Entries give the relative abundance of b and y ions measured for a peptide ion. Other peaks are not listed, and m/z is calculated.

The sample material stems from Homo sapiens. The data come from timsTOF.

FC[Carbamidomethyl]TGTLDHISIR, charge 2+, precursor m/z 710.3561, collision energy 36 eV
409.154;100 "b3"
1112.606;95 "y10"
308.106;65 "b2"
1011.558;57 "y9"
954.537;56 "y8"
625.378;55 "y5"
466.175;48 "b4"
288.203;43 "y2"
740.405;40 "y6"
932.393;39 "b8"
567.223;38 "b5"
375.235;36 "y3"
853.489;26 "y7"
795.334;24 "b7"
1272.636;23 "y11"
488.319;20 "y4"
1045.477;15 "b9"

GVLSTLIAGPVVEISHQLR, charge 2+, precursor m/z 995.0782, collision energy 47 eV
1305.727;100 "y12"
1008.609;75 "b11"
684.429;74 "b7"
1418.811;66 "y13"
553.320;59 "y4"
270.181;49 "b3"
416.262;49 "y3"
1177.669;47 "y10"
640.353;44 "y5"
571.345;42 "b6"
812.488;42 "b9"
755.466;42 "b8"
1531.896;41 "y14"
753.437;37 "y6"
458.261;35 "b5"
981.548;35 "y8"
882.479;34 "y7"
1234.690;31 "y11"
1632.943;25 "y15"
1107.677;24 "b12"
1236.720;24 "b13"

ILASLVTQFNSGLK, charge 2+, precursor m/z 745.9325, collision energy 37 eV
894.468;100 "y8"
498.329;61 "b5"
298.213;49 "b3"
793.420;46 "y7"
993.536;45 "y9"
518.293;44 "y5"
385.245;40 "b4"
973.572;31 "b9"
1106.620;30 "y10"
317.218;29 "y3"
404.250;27 "y4"
1193.652;25 "y11"
698.445;23 "b7"
826.503;20 "b8"
227.175;19 "b2"
665.362;14 "y6"
1231.668;14 "b12"
1264.690;10 "y12"
1174.647;9 "b11"
597.397;8 "b6"

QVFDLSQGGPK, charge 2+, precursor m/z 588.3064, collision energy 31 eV
573.299;100 "y6"
948.479;94 "y9"
801.410;63 "y8"
375.203;59 "b3"
301.187;54 "y3"
686.383;53 "y7"
244.166;48 "y2"
228.134;33 "b2"
486.267;32 "y5"
358.208;31 "y4"
603.314;18 "b5"
490.230;15 "b4"
1047.547;13 "y10"

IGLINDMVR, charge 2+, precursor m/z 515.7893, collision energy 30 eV
634.298;100 "y5"
747.382;99 "y6"
917.487;95 "y8"
860.466;20 "y7"
520.255;14 "y4"
405.228;14 "y3"
284.197;8 "b3"
511.324;3 "b5"
397.281;2 "b4"
626.351;2 "b6"
274.187;2 "y2"

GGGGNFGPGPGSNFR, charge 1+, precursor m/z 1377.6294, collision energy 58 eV
1203.518;100 "b14"
1056.449;84 "b13"
888.432;75 "y9"
1263.587;75 "y13"
1206.565;72 "y12"
701.300;69 "b9"
580.284;63 "y5"

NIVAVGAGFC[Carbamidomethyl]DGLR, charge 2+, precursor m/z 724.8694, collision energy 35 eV
345.224;100 "y3"
327.203;84 "b3"
952.431;73 "y9"
1051.499;54 "y10"
1104.514;53 "b11"
895.409;49 "y8"
767.350;39 "y6"
398.240;38 "b4"
288.203;34 "y2"
497.308;31 "b5"
554.330;31 "b6"
1122.536;30 "y11"
625.367;29 "b7"
460.251;26 "y4"
829.457;25 "b9"
1221.604;21 "y12"
228.134;20 "b2"
620.282;13 "y5"
824.372;12 "y7"

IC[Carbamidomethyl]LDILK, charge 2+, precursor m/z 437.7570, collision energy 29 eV
761.423;100 "y6"
601.392;41 "y5"
373.281;19 "y3"
502.233;19 "b4"
488.308;16 "y4"
615.317;14 "b5"
274.122;8 "b2"
260.197;7 "y2"
387.206;7 "b3"